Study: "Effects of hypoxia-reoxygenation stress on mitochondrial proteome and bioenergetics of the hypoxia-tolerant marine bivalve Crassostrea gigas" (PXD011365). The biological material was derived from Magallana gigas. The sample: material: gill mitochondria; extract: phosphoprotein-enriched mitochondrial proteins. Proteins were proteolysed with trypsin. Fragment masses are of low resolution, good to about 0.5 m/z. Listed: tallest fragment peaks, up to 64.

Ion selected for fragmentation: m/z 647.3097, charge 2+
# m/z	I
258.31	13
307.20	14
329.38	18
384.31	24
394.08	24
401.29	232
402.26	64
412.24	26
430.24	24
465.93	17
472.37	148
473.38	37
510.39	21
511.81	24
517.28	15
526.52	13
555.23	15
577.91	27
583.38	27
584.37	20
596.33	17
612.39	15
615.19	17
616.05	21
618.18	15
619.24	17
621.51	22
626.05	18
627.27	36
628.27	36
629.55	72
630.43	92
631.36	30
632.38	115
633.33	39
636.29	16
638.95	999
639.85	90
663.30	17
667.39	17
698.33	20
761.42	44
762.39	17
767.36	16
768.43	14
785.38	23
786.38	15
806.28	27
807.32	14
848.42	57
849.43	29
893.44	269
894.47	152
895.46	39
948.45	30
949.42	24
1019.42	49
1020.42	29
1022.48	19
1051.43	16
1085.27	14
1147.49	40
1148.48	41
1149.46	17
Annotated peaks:
893.44,y8
401.29,b3 +RED
627.27,b5 +PE
698.33,b6 +A
785.38,b7 +S
948.45,b8 +Y
1019.42,b9 +A
1147.49,b10 +Q
402.26,b3 13C
786.38,b7 13C
894.47,y8 13C
1020.42,b9 13C
Candidate: REDPEASYAQK (0.99)
Modifications: none; Intensity explained: 27%; Bonds covered: 7 of 10; Residues whose order the peaks leave open: R1-D3, P4-E5